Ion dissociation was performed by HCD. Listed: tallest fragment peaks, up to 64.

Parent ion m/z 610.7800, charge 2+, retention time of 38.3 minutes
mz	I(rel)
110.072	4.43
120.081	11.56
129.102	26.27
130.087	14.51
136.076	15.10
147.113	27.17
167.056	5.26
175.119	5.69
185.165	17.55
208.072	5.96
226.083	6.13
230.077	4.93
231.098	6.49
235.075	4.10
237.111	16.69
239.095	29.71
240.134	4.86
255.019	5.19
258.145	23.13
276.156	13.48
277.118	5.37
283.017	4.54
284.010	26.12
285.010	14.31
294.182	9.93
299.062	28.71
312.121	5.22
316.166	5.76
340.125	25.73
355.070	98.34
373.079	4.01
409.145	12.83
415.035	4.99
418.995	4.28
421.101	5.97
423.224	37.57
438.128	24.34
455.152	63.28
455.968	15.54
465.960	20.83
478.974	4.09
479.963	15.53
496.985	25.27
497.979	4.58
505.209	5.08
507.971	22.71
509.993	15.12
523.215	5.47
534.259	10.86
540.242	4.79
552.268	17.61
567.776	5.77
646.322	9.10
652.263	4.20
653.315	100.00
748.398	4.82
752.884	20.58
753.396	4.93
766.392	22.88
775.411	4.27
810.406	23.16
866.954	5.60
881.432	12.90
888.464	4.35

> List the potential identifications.
(pyro)-QNNDITEFEK
Conf.: 90%
Lower-ranked matches: nothing close

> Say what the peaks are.
120.081 F immonium
129.102 y1-18
130.087 y1-17
147.113 y1
208.072 b2-18
226.083 b2
230.077 int(ND)
231.098 int(TE)
258.145 y2-18
276.156 y2
277.118 int(EF)
340.125 b3
423.224 y3
438.128 b4-17
455.152 b4
534.259 y4-18
552.268 y4
652.263 b6-17
653.315 y5
766.392 y6
881.432 y7

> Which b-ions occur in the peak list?
b2, b3 and b4.

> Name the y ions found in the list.
y1, y2, y3, y4, y5, y6 and y7.

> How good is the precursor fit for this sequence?
The theoretical value, m/z 610.7751, yields a relative error of +8.0 ppm.